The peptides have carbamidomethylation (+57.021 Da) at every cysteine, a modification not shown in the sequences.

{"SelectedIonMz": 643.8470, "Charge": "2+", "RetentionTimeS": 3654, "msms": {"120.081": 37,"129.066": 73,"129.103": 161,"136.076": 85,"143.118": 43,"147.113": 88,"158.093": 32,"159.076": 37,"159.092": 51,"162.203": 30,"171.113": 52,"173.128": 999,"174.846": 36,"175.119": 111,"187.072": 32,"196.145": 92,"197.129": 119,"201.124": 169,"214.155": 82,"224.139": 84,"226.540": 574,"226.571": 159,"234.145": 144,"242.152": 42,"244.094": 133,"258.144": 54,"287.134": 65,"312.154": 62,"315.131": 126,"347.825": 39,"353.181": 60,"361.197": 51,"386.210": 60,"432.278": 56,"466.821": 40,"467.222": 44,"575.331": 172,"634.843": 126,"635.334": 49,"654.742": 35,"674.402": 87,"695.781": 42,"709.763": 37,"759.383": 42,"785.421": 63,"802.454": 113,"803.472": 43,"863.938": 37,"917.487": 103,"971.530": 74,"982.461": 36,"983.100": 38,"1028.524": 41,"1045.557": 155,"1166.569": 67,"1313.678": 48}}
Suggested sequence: QLQDQVTLWR
Certainty: secure, 99%
PTMs: none
Formula: C57H91N17O17
Calculated monoisotopic mass: 1285.6779 Da
Explained intensity: 27%
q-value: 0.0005
Interpreted peaks: 575.331 (y4); 1045.557 (y8); 634.843 (p-H2O^2+); 802.454 (y6); 175.119 (y1); 917.487 (y7); 674.402 (y5); 224.139 (b2-H2O); 214.155 (a2); 785.421 (y6-NH3); 353.181 (b3-NH3); 159.092 (immonium W); 361.197 (y2); 635.334 (p-NH3^2+); 467.222 (b4-H2O); 242.152 (b2); 1028.524 (y8-NH3); 158.093 (y1-NH3)

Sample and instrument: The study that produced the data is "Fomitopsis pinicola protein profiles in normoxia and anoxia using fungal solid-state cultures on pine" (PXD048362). Source species: Fomitopsis pinicola. Protease used: trypsin. Analysis was carried out on Orbitrap Exploris 480.